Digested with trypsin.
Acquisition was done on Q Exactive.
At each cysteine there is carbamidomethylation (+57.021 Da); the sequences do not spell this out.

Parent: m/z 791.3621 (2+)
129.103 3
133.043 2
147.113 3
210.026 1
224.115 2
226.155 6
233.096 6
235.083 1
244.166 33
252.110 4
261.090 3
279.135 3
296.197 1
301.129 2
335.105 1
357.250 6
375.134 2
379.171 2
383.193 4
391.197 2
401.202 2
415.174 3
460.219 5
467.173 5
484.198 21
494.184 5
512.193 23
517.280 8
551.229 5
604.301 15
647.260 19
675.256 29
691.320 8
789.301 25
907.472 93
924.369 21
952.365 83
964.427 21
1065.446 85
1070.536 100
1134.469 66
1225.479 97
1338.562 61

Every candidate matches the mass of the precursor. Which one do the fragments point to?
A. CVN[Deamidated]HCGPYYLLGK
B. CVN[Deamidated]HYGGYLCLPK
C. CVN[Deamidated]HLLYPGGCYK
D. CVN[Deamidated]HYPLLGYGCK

Answer: B

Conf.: 0.85
Ion assignments: 147.113 = y1 | 244.166 = y2 | 357.250 = y3 | 517.280 = y4 | 907.472 = y8 | 1070.536 = y9 | 604.301 = y10^2+ | 375.134 = b3 | 512.193 = b4 | 675.256 = b5 | 789.301 = b7 | 952.365 = b8 | 1065.446 = b9 | 1225.479 = b10 | 1338.562 = b11 | 129.103 = y1-H2O | 226.155 = y2-H2O | 494.184 = b4-H2O | 133.043 = a1 | 484.198 = a4 | 647.260 = a5 | 924.369 = a8 | 301.129 = internal-HY | 391.197 = internal-GGYL | 415.174 = internal-HYGG